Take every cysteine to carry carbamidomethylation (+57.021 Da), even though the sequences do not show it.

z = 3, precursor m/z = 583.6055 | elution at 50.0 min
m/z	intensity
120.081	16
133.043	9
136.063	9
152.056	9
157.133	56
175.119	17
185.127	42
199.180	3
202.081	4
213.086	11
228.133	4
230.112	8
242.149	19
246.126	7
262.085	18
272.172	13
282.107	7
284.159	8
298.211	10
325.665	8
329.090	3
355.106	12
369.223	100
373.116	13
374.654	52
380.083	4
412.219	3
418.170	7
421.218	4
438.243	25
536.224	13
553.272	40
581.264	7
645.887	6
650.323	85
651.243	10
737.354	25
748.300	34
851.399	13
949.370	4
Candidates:
1) ALIQTCLNSPDS(ph)PPR	99%
Modified residues: phosphorylation on S12; Chemical formula: C70H118N21O27PS; Precursor error: -1.0 ppm; Intensity explained: 86%; Bond coverage: 10 of 14; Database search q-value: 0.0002; Species: Homo sapiens; Neutral mass: 1747.795 Da; Stretches of unproven order: A1-L2, Q4-L7
Assigned peaks: immonium C(cam) at 133.043; a2 at 157.133; y1 at 175.119; b2 at 185.127; internal NS at 202.081; internal PD at 213.086; internal LN at 228.133; internal QT at 230.112; internal IQ at 242.149; internal TC at 262.085; y2 at 272.172; b3 at 298.211; y6-H3PO4(2+) at 325.665; y3 at 369.223; y6(2+) at 374.654; internal PDS(ph) at 380.083; internal LNSP at 412.219; y7(2+) at 418.170; y4-H3PO4 at 438.243; y4 at 536.224; y5-H3PO4 at 553.272; y6-H3PO4 at 650.323; y5 at 651.243; y7-H3PO4 at 737.354; y6 at 748.300; y8-H3PO4 at 851.399; y8 at 949.370

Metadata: The sample derives from Homo sapiens. Peptides were produced with trypsin as the protease. The instrument was Q Exactive Plus.